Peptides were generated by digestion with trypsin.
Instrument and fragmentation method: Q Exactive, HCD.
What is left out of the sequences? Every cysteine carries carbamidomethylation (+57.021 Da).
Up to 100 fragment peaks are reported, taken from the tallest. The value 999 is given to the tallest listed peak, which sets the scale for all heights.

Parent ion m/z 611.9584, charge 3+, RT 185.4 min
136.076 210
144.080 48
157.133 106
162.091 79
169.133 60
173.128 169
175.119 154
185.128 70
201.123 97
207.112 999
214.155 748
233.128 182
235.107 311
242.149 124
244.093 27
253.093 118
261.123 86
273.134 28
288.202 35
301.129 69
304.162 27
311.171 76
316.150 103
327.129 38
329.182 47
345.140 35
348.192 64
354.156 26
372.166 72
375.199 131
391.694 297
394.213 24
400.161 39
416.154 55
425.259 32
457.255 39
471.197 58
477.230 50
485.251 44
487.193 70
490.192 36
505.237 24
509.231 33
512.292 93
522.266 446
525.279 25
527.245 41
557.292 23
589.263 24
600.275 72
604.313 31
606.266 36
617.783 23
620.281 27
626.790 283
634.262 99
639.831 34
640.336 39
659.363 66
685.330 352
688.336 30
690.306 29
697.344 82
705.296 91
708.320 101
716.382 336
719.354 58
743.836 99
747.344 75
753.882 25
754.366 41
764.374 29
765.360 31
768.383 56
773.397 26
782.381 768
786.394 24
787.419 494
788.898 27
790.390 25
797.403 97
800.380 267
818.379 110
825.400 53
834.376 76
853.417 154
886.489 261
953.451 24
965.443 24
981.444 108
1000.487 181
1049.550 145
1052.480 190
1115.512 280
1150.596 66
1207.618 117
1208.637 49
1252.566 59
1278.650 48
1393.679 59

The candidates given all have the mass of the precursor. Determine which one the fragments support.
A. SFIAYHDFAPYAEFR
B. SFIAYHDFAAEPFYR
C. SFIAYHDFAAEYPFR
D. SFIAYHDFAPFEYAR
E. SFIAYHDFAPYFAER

Answer: E (SFIAYHDFAPYFAER). Matched b and y ion counts: 19 for A, 18 for B, 17 for C, 18 for D and 21 for E.

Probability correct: 99%
Peak annotations: a2 207.112, y6 782.381, y4 522.266, y5 685.330, b2 235.107, y6 2+ 391.694, y10 2+ 626.790, y9 1115.512, y13 2+ 800.380, Imm-Y 136.076, b9 1052.480, int PY-CO 233.128, y8 1000.487, y1 175.119, y7 853.417, y3 375.199, int HD 253.093, b8 981.444, int IA-CO 157.133, y11 2+ 708.320, y12 2+ 743.836, int PY 261.123, b7 834.376, int AYH 372.166, int AYHD 487.193, int IA 185.128, int YH 301.129, b3 348.192, y10 1252.566, int HDFA 471.197, b6 719.354, int YHD 416.154, int IAYH 485.251, int HDF 400.161, y6-NH3 765.360, y6-H2O 764.374, int YH-CO 273.134, y2 304.162, y4-NH3 505.237, a8 953.451, y10-H2O 2+ 617.783